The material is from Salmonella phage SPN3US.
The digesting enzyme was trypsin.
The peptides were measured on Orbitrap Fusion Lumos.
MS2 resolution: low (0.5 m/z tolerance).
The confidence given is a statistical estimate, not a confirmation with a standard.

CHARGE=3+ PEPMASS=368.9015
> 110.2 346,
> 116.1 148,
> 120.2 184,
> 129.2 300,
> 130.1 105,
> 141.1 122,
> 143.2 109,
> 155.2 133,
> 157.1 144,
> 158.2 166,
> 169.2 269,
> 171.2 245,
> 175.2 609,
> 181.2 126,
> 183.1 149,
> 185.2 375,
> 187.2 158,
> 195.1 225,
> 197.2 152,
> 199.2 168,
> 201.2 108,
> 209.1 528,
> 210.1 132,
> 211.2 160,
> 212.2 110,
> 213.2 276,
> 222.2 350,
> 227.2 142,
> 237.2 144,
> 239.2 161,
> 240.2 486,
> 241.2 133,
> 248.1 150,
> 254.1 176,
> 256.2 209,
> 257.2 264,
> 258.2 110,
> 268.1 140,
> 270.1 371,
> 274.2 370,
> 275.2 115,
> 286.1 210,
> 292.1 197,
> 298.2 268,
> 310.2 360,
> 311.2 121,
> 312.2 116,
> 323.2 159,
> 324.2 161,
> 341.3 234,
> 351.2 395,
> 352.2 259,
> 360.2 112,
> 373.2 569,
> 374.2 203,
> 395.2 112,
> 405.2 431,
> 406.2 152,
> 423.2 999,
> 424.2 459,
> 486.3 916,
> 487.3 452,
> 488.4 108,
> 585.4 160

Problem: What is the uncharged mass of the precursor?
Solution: The expression (m/z − 1.00728) × 3 evaluates to 1103.683 Da.

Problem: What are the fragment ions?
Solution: {"b4": 423.2, "y4": 486.3, "y1": 175.2, "y3": 373.2, "b2": 209.1, "b4-H2O": 405.2, "y2": 274.2, "b3 or b6++": 310.2, "Imm-H": 110.2, "y2-NH3": 257.2, "y2-H2O": 256.2, "y3 isotope": 374.2, "b3-H2O": 292.1, "y5": 585.4, "b4-H2O isotope": 406.2, "y1-H2O": 157.1, "a2": 181.2}

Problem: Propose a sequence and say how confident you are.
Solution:
- HATLPVLVVR [very high, 99%]

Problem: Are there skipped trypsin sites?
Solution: No missed cleavages.

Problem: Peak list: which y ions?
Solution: y1, y2, y3, y4 and y5.